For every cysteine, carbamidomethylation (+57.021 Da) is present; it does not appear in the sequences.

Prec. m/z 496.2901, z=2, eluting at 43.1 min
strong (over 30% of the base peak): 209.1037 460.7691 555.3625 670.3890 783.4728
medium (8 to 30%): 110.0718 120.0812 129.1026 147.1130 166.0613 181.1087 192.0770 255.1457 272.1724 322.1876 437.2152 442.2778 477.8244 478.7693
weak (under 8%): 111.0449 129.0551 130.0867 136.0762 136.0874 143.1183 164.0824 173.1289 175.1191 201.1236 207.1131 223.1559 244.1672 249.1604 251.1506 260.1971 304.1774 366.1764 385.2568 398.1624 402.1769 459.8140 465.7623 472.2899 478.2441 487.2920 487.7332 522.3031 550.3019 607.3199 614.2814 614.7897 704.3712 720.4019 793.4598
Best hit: AHLDIGLPR (confidence 0.99)
Modified residues: none
Elemental formula: C44H74N14O12
Calculated monoisotopic mass: 990.5611 Da
Explained intensity: 74%
From protein: Partitioning defective 6 homolog gamma (PARD6G, Q9BYG4)
Organism: Homo sapiens
Order not shown by the fragments: none
Explained peaks: 209.1037 [b2] | 783.4728 [y7] | 670.3890 [y6] | 555.3625 [y5] | 460.7691 [y8^2] | 322.1876 [b3] | 181.1087 [a2] | 442.2778 [y4] | 110.0718 [immonium H] | 255.1457 [y2-NH3] | 437.2152 [b4] | 272.1724 [y2] | 175.1191 [y1] | 251.1506 [internal HL] | 223.1559 [internal HL-CO] | 304.1774 [b3-H2O] | 550.3019 [b5] | 720.4019 [b7] | 607.3199 [b6] | 366.1764 [internal HLD] | 522.3031 [a5] | 385.2568 [y3]

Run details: Species: Homo sapiens. The protease here was trypsin. Fragmented using HCD.